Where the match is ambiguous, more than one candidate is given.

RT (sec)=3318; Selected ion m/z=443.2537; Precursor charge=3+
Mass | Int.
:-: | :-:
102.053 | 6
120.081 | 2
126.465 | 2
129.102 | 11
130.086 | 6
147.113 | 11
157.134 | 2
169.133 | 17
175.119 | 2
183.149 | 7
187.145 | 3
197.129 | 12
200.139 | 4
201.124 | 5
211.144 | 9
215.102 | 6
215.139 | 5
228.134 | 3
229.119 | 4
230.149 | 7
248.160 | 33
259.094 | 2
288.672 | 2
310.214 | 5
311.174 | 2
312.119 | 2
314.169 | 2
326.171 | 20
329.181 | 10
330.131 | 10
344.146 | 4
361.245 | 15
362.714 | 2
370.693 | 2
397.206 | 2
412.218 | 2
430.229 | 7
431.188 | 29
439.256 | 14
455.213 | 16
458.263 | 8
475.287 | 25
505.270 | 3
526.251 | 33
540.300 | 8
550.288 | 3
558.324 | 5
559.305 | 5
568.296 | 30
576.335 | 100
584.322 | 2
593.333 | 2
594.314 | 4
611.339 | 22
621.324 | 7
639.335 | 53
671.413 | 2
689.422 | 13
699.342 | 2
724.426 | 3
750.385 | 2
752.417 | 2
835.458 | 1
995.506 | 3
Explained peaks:
* 576.335 = y5
* 639.335 = b6
* 248.160 = y2
* 526.251 = internal PVEEA
* 568.296 = b5
* 475.287 = y4
* 611.339 = a6
* 326.171 = internal PVE
* 169.133 = internal PV-CO
* 455.213 = internal PVEE
* 361.245 = y3
* 439.256 = b4
* 689.422 = y6
* 197.129 = internal PV
* 147.113 = y1
* 129.102 = y1-H2O
* 330.131 = internal EEA
* 329.181 = internal ITN
* 211.144 = b2
* 540.300 = a5
* 458.263 = y4-NH3
* 230.149 = y2-H2O
* 430.229 = internal TNIT
* 183.149 = a2
* 621.324 = b6-H2O
* 102.053 = imm E
* 130.086 = y1-NH3
* 310.214 = b3
* 215.139 = internal IT
* 558.324 = y5-H2O
* 559.305 = y10 2+
* 201.124 = internal VE-CO
* 229.119 = internal VE
* 200.139 = internal NI-CO
* 228.134 = internal NI
* 187.145 = internal IT-CO
* 724.426 = a7
* 550.288 = b5-H2O
* 311.174 = internal ITN-H2O
* 671.413 = y6-H2O
* 259.094 = internal EE
* 288.672 = y5 2+
* 752.417 = b7
* 314.169 = internal EAI
* 312.119 = internal EEA-H2O
* 835.458 = b8-H2O
Suggested sequence: LPVEEAITNITK
How sure: 98%
PTMs: none | Elemental formula: C59H102N14O20 | Calculated mass: 1326.7395 Da | Share of listed intensity explained: 89% | Bonds covered: 10 of 11 | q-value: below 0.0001 | Taxon: Sordaria macrospora

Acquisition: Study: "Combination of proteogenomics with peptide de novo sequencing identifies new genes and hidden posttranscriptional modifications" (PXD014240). Sample organism: Sordaria macrospora. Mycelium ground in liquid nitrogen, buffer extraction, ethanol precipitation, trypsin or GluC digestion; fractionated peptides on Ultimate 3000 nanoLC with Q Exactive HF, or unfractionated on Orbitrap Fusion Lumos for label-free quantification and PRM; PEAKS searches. Sample details: strain: R19027 (wild type); genotype: wild type; genome: PRJNA391581; material: mycelium; time: 7 days; medium: BMM liquid medium; method: trypsin digestion, pH 8. Protease: trypsin.